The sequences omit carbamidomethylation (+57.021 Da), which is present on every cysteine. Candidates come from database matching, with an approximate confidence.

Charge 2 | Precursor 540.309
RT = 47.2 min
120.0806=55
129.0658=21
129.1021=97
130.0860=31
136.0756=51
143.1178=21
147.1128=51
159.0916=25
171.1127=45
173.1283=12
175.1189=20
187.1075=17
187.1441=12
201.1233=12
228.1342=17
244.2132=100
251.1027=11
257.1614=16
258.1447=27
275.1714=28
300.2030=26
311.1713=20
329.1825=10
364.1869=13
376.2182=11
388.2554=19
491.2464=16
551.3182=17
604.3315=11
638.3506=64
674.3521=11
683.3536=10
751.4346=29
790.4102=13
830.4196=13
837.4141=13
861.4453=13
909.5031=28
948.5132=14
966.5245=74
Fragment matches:
129.10  y1-H2O
130.09  y1-NH3
136.08  imm(Y)
143.12  a2
147.11  y1
171.11  b2
173.13  int IS-CO
201.12  int IS
228.13  b3
251.10  int SY
257.16  y2-H2O
258.14  y2-NH3
275.17  y2
311.17  b4-H2O
329.18  b4
364.19  int ISY
376.22  y6++
388.26  y3
551.32  y4
638.35  y5
674.35  b7-H2O
751.43  y6
909.50  y8
948.51  y9-H2O
966.52  y9
Best match: LGGTISYIQK
Confidence in the match: 0.99
Modifications: none | Calculated mass: 1078.6023 Da | Cleavages seen: 9 of 9 | From protein: SPRY domain protein (EHI_161890, C4M6N2) | Position in protein: 486-495 | Neutral mass: 1078.603 Da

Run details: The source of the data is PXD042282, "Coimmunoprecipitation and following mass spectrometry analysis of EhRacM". The sample under study is from Entamoeba histolytica HM-1:IMSS. DSP crosslinking, anti-HA agarose immunoprecipitation, HA-peptide elution; SP3 cleanup, reduction/alkylation, on-bead trypsin digestion; nanoLC C18 reverse-phase, Orbitrap Fusion Lumos DDA with HCD; Mascot/Scaffold search. Sample details: strain: HM-1:IMSS; material: trophozoites; genotype: empty vector (pEhEx-HA mock); treatment: DSP crosslinking; medium: BIS medium; extract: anti-HA co-immunoprecipitation eluate. The sample was digested using trypsin. Source instrument: Orbitrap Fusion Lumos.